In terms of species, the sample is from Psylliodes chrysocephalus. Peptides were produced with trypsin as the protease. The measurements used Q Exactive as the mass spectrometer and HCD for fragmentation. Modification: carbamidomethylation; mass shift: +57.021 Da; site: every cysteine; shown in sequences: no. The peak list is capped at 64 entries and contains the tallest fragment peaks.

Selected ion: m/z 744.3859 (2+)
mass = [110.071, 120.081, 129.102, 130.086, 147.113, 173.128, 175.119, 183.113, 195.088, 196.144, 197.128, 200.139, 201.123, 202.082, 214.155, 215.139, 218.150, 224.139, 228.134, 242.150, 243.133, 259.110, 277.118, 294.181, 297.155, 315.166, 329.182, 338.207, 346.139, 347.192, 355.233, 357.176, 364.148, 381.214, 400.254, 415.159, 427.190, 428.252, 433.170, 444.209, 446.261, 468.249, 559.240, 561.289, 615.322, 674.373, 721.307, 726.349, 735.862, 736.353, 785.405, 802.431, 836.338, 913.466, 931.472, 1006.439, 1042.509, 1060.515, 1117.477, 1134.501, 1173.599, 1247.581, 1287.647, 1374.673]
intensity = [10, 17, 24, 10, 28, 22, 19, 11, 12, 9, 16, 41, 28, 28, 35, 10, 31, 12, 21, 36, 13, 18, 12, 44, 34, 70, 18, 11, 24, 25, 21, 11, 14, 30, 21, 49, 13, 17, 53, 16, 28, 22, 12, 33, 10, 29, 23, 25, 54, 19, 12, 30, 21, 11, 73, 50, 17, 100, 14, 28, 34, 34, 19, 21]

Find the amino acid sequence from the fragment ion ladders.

Given a precursor m/z of 744.3859 and a charge of 2+, the neutral mass equals 1486.757 Da.

With water plus a proton (19.018) as the starting point, the y ladder from the C-terminus reads:
y1 147.113: +128.095 = K
y2 218.150: +71.037 = A
y3 347.192: +129.042 = E
y4 446.261: +99.069 = V
y5 561.289: +115.028 = D
y6 674.373: +113.084 = L/I
y7 802.431: +128.058 = Q
y8 931.472: +129.041 = E
y9 1060.515: +129.043 = E
y10 1173.599: +113.084 = L/I
y11 1287.647: +114.048 = N
y12 1374.673: +87.026 = S
From the end of the y ladder to the whole peptide (MH+): 113.09 = L/I

b series, read from the N-terminus, starting from a proton (1.007):
b2 201.123: +200.116 = a gap consistent with L/I + S, or T + V
b3 315.166: +114.043 = N
b4 428.252: +113.086 = L/I
b? 1042.509: +614.257 = an unassigned stretch

The matching sequence is ISNLEEQLDVEAK, which has a calculated mass of 1486.752 Da. The ladders do not distinguish L from I.

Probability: 0.99
Ions assigned:
m/z 129.102: y1-H2O
m/z 130.086: y1-NH3
m/z 147.113: y1
m/z 173.128: a2
m/z 183.113: b2-H2O
m/z 200.139: y2-H2O
m/z 201.123: b2
m/z 202.082: internal SN
m/z 214.155: internal QL-CO
m/z 215.139: internal LE-CO
m/z 218.150: y2
m/z 228.134: internal NL
m/z 242.150: internal QL
m/z 243.133: internal LE
m/z 297.155: b3-H2O
m/z 315.166: b3
m/z 329.182: y3-H2O
m/z 347.192: y3
m/z 357.176: internal NLE
m/z 400.254: a4
m/z 428.252: b4
m/z 444.209: internal SNLE
m/z 446.261: y4
m/z 561.289: y5
m/z 674.373: y6
m/z 785.405: y7-NH3
m/z 802.431: y7
m/z 913.466: y8-H2O
m/z 931.472: y8
m/z 1042.509: b9
m/z 1060.515: y9
m/z 1173.599: y10
m/z 1287.647: y11
m/z 1374.673: y12